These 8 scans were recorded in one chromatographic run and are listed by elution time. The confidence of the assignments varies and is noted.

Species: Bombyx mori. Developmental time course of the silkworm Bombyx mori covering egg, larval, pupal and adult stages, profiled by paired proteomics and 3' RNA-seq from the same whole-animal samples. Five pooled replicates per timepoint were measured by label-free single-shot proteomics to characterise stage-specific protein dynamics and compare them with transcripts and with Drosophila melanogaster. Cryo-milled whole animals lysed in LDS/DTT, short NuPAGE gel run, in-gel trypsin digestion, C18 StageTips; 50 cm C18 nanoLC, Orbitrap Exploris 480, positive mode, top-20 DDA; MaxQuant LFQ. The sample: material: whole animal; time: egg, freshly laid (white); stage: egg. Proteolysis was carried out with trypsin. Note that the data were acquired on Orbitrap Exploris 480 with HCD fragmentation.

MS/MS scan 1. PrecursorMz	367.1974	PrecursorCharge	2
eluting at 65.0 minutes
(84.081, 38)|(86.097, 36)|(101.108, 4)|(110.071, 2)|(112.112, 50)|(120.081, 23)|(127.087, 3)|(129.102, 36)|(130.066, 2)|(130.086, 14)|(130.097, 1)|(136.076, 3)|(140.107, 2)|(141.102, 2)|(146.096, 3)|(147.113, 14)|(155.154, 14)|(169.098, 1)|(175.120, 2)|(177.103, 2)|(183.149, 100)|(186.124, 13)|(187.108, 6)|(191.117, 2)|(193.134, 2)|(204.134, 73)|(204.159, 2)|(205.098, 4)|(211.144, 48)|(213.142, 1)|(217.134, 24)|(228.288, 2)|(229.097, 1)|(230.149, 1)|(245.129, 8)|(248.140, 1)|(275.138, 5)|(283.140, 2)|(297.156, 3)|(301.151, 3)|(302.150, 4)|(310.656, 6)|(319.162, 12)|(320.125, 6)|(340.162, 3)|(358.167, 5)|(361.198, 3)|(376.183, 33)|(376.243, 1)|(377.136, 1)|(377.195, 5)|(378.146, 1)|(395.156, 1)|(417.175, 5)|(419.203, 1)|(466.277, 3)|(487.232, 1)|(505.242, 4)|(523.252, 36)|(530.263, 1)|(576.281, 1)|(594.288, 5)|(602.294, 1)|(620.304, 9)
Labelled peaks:
147.113 → y1 +K
204.134 → y2 +G
319.162 → y3 +D
376.183 → y4 +G
523.252 → y5 +F
594.288 → y6 +A
140.107 → b1 +[Delta:H(2)C(2)]-L
211.144 → b2 +A
530.263 → b5 +FGD
129.102 → y1-H2O
130.086 → y1-NH3
186.124 → y2-H2O
187.108 → y2-NH3
301.151 → y3-H2O
505.242 → y5-H2O
576.281 → y6-H2O
193.134 → b2-H2O
112.112 → a1
183.149 → a2
177.103 → int FG-CO
205.098 → int FG
320.125 → int FGD
84.081 → imm(K-NH3)
86.097 → imm(L/I)
101.108 → imm(K)
120.081 → imm(F)
Top hit: [Delta:H(2)C(2)]-LAFGDGK [85%]
Bond coverage: 6 of 6
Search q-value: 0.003

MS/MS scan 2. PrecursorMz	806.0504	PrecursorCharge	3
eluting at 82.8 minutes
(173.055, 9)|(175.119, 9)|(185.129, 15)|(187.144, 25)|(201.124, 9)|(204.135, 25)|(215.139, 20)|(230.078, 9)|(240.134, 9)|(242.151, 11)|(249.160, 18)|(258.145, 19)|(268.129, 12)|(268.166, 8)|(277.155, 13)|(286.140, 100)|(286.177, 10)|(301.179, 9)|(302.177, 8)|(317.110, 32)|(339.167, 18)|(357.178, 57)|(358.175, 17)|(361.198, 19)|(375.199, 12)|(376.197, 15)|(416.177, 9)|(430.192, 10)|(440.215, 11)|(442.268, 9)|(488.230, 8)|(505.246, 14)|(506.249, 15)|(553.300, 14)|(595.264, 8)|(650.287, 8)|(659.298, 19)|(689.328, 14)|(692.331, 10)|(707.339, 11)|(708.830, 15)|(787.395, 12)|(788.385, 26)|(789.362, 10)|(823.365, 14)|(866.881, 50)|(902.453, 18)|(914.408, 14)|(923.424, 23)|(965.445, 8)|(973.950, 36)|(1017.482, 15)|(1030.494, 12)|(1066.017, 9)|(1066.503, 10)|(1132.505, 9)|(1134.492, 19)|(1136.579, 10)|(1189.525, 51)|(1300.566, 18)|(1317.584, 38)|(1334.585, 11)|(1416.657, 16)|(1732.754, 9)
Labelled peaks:
204.135 → y2 +GK
358.175 → y4 +GD[Dehydrated]
689.328 → y7 +PAY
902.453 → y9 +GR
1017.482 → y10 +D
1132.505 → y11 +D
1189.525 → y12 +G
595.264 → y12^2
1317.584 → y13 +Q
659.298 → y13^2
1416.657 → y14 +V
708.830 → y14^2
823.365 → y16^2 +ND
1732.754 → y17 +S
866.881 → y17^2
923.424 → y18^2 +L
973.950 → y19^2 +T
1030.494 → y20^2 +L
1066.017 → y21^2 +A
173.055 → b2 +DG
286.140 → b3 +L
357.178 → b4 +A
1300.566 → y13-NH3
650.287 → y13-H2O^2
965.445 → y19-NH3^2
268.129 → b3-H2O
339.167 → b4-H2O
553.300 → b6-H2O
258.145 → a3
185.129 → int LA
187.144 → int LT-CO
201.124 → int LS
215.139 → int LT
230.078 → int ND
242.151 → int GLA
268.166 → int ALT-H2O
286.177 → int ALT
317.110 → int SND
416.177 → int SNDV
430.192 → int LSND
Top hit: DGLALTLSNDVQGDDGRPAYGD[Dehydrated]GK [85%]
Bond coverage: 16 of 23
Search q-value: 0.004

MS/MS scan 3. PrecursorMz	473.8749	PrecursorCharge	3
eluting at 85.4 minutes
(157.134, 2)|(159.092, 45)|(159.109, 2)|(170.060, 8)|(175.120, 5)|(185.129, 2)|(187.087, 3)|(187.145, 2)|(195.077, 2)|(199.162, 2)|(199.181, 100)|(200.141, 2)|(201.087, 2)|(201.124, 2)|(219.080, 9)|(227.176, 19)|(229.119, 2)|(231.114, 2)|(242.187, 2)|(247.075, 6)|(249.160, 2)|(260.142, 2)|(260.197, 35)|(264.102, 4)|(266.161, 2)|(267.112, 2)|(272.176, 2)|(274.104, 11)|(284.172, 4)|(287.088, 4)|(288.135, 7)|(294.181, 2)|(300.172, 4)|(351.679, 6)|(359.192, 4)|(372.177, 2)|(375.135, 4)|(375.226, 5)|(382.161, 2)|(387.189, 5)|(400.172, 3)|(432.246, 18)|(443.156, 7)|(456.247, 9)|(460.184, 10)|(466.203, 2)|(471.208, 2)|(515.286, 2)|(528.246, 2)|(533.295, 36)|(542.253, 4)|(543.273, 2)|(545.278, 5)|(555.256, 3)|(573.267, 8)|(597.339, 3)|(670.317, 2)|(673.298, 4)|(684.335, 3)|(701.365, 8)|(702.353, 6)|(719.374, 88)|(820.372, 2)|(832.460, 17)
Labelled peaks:
284.172 → y2 +HK
542.253 → y4 +EE
673.298 → y5 +M
820.372 → y6 +F
287.088 → b2 +[Acetyl]-ED
400.172 → b3 +L
471.208 → b4 +A
266.161 → y2-H2O
466.203 → y7-H2O^2
382.161 → b3-H2O
372.177 → a3
Top hit: [Acetyl]-EDLAEFMEEHK [35%]

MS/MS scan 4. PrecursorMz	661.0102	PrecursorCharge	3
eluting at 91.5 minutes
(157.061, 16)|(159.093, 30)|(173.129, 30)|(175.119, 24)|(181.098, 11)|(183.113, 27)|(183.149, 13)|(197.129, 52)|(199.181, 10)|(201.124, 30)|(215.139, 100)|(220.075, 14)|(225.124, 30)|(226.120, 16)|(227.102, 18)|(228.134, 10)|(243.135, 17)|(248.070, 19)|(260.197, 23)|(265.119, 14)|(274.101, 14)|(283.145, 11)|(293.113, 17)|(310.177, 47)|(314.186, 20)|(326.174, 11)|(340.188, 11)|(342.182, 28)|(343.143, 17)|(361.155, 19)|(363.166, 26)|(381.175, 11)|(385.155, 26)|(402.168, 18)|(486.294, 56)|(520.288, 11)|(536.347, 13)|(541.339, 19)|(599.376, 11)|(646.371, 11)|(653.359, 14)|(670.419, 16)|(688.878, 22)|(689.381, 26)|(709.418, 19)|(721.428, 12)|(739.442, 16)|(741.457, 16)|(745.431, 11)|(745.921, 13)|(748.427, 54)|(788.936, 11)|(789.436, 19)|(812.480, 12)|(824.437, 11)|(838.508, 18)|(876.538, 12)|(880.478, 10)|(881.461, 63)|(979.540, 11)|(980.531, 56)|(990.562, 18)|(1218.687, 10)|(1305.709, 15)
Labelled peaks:
310.177 → y2 +YK
536.347 → y4 +LL
748.427 → y6 +PD
990.562 → y8 +NK
1218.687 → y10 +DL
1305.709 → y11 +S
653.359 → y11^2
688.878 → y12^2 +A
788.936 → y14^2 +SL
243.135 → b2 +EL
225.124 → b2-H2O
385.155 → b3-H2O
215.139 → a2
326.174 → int PDL
343.143 → int LC[Carbamidomethyl]S-H2O
361.155 → int LC[Carbamidomethyl]S
689.381 → y12^2+i
789.436 → y14^2+i
Top hit: ELC[Carbamidomethyl]SLASDLNKPDLLYK isolated at M+2 [99%]
Bond coverage: 9 of 16
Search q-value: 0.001

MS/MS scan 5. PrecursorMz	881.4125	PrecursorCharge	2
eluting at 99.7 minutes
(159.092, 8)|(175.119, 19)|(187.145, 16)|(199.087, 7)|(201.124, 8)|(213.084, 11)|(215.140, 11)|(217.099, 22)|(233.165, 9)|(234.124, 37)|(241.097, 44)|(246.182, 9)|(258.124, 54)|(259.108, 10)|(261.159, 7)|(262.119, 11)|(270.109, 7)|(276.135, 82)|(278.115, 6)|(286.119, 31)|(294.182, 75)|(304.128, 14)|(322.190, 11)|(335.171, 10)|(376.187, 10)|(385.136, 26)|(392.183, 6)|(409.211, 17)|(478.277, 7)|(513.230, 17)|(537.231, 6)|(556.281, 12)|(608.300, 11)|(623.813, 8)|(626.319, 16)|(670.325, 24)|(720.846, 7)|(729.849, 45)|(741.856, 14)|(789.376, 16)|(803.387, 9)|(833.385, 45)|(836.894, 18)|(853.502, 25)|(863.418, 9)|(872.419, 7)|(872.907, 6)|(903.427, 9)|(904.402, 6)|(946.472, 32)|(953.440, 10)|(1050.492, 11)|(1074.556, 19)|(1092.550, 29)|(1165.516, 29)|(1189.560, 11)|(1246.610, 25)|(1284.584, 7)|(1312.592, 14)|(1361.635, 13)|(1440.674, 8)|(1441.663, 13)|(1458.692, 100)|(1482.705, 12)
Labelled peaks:
294.182 → y2 +FK
409.211 → y3 +D
556.281 → y4 +F
670.325 → y5 +N
833.385 → y6 +Y
946.472 → y7 +L
1074.556 → y8 +K
1246.610 → y10 +GD
623.813 → y10^2
1361.635 → y11 +D
1458.692 → y12 +P
729.849 → y12^2
803.387 → y13^2 +F
304.128 → b2 +[Acetyl]-NF
392.183 → y3-NH3
1440.674 → y12-H2O
1441.663 → y12-NH3
720.846 → y12-H2O^2
286.119 → b2-H2O
276.135 → a2
872.419 → precursor-H2O^2
872.907 → precursor-NH3^2
234.124 → int NF-CO
262.119 → int NF
270.109 → int PDG
278.115 → int YN
385.136 → int PDGD
513.230 → int PDGDK
626.319 → int PDGDKL
Top hit: [Acetyl]-NFPDGDKLYNFDFK [80%]

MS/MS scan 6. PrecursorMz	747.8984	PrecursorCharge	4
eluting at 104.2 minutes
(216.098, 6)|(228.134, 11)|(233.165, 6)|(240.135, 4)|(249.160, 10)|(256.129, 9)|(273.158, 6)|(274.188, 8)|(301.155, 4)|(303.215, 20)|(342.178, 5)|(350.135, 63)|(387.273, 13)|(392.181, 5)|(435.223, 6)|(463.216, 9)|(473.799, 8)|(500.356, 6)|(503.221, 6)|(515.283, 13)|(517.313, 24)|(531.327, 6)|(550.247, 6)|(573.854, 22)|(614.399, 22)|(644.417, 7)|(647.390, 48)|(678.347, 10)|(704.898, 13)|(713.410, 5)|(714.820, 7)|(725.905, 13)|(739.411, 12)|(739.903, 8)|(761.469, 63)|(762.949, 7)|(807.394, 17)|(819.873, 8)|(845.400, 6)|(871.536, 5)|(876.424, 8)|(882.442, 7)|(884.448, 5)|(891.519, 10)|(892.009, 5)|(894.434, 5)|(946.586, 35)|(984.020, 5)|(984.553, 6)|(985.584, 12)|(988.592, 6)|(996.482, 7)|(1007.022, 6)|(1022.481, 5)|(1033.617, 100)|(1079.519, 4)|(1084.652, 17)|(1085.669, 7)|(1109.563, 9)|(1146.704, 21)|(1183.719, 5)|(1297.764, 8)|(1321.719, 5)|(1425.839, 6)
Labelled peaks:
303.215 → y2 +KR
531.327 → y4 +ID
644.417 → y5 +I
871.536 → y7 +NL
985.584 → y8 +N
1084.652 → y9 +V
1183.719 → y10 +V
1297.764 → y11 +N
1425.839 → y12 +Q
713.410 → y12^2
762.949 → y13^2 +V
891.519 → y16^2 +GSI
273.158 → b2 +K[Carbamidomethyl]S
515.283 → b4 +LE
678.347 → b5 +Y
807.394 → b6 +E
894.434 → b7 +S
1022.481 → b8 +Q
1079.519 → b9 +G
704.898 → y12-NH3^2
256.129 → b2-NH3
876.424 → b7-H2O
342.178 → int VQN
Top hit: K[Carbamidomethyl]SLEYESQGQGSIVQNVVNNLIIDKR [45%]; or [Carbamidomethyl]-KSLEYESQGQGSIVQNVVNNLIIDKR [30%]

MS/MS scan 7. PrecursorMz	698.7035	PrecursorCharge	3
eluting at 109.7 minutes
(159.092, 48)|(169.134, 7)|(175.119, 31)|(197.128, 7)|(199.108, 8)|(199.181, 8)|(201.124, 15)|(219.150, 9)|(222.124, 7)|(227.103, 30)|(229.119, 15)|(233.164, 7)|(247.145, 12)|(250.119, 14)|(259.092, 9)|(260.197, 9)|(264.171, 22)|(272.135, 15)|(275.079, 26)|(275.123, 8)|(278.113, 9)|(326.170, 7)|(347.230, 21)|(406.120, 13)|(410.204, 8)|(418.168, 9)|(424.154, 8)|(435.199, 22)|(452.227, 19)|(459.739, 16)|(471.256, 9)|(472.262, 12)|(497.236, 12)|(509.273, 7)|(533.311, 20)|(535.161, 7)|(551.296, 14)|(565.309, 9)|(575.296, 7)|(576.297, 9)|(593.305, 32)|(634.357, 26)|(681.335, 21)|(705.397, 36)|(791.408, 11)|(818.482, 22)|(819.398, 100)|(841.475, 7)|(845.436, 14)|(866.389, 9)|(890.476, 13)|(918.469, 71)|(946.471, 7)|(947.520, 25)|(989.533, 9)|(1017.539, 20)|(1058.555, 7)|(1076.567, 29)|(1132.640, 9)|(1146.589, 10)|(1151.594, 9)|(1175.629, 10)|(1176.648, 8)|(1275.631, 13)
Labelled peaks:
260.197 → y2 +LK
347.230 → y3 +S
533.311 → y4 +W
634.357 → y5 +T
705.397 → y6 +A
818.482 → y7 +L
947.520 → y8 +E
1076.567 → y9 +E
1175.629 → y10 +V
593.305 → b5
819.398 → b7 +PE
410.204 → b7^2
918.469 → b8 +V
459.739 → b8^2
1017.539 → b9 +V
509.273 → b9^2
1146.589 → b10 +E
1275.631 → b11 +E
1058.555 → y9-H2O
575.296 → b5-H2O
565.309 → a5
791.408 → a7
890.476 → a8
199.108 → int TP
201.124 → int SL
227.103 → int PE
229.119 → int EV
259.092 → int EE
326.170 → int PEV
159.092 → imm(W)
576.297 → b5-H2O+i
Top hit: RFTSTPEVVEELATWSLK isolated at M+1 [99%]
Bond coverage: 11 of 17
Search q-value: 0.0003

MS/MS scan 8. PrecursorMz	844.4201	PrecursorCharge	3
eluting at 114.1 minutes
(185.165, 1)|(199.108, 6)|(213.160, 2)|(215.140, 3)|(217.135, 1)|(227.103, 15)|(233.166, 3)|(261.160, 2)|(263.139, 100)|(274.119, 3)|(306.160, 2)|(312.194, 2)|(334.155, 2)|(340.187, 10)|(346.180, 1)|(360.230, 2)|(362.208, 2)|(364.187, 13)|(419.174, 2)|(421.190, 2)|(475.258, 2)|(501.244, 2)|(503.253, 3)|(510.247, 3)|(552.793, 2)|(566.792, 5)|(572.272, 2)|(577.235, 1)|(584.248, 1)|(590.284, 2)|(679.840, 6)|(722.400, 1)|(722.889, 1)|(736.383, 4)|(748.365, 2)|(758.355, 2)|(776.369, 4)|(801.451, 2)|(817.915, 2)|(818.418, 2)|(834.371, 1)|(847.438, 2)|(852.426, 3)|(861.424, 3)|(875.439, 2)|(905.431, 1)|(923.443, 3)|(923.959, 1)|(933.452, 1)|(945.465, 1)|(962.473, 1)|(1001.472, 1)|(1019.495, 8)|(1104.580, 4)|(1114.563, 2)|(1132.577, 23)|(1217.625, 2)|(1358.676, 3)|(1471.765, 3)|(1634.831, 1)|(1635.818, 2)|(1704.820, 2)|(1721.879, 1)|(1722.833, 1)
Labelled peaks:
263.139 → y2 +PF
364.187 → y3 +T
776.369 → b8
875.439 → b9 +V
962.473 → b10 +S
1019.495 → b11 +G
510.247 → b11^2
1132.577 → b12 +L
566.792 → b12^2
1358.676 → b14 +PE
679.840 → b14^2
1471.765 → b15 +I
736.383 → b15^2
1634.831 → b16 +Y
817.915 → b16^2
861.424 → b17^2 +S
346.180 → y3-H2O
758.355 → b8-H2O
1001.472 → b11-H2O
501.244 → b11-H2O^2
1114.563 → b12-H2O
1704.820 → b17-NH3
852.426 → b17-H2O^2
945.465 → b18-H2O^2
1104.580 → a12
199.108 → int TP
215.140 → int IT
227.103 → int PE
233.166 → int FI-CO
261.160 → int FI
274.119 → int SW
306.160 → int WF-CO
312.194 → int ITP
334.155 → int WF
340.187 → int LPE
362.208 → int FIT
421.190 → int SWF
503.253 → int PEIY
584.248 → int YSWF
590.284 → int PEIYS
818.418 → b16^2+i
Top hit: KAVGHD[Dehydrated]GEVSGLPEIYSWFITPF [60%]; or KAVGHDGE[Dehydrated]VSGLPEIYSWFITPF [30%]